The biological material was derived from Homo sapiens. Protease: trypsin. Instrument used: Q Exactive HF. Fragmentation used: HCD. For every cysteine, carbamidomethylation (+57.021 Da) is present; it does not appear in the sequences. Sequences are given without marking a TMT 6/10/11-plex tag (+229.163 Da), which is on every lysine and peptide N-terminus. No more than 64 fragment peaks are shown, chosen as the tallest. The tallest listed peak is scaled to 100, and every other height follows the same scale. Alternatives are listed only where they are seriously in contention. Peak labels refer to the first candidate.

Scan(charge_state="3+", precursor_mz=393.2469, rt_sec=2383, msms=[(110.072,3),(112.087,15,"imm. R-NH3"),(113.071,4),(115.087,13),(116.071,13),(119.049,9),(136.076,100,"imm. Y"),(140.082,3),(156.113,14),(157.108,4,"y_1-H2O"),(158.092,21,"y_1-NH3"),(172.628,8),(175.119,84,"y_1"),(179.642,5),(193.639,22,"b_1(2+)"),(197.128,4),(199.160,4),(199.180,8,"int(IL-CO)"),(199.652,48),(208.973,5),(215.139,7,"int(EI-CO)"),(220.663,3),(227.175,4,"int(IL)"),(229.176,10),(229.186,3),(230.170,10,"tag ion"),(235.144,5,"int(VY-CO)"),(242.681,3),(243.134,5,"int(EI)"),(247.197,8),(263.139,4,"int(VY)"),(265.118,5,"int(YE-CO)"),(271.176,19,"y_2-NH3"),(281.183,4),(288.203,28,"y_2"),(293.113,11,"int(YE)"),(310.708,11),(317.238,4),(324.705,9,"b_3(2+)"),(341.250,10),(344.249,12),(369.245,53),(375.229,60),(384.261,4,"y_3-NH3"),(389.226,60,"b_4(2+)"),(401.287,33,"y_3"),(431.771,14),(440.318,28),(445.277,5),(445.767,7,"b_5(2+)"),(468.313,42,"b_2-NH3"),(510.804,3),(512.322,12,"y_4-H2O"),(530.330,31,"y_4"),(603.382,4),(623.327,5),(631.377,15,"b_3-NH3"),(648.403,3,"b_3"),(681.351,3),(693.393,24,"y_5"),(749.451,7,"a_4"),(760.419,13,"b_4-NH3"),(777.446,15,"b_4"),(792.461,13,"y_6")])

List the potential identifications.
RVYEILR
ID confidence: 99%
Close rivals: nothing close

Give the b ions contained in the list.
b1, b3, b4 and b5.

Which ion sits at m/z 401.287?
The signal at m/z 401.287 corresponds to y_3, namely the last 3 residues (ILR), charge 1+.

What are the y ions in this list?
y1, y2, y3, y4, y5 and y6.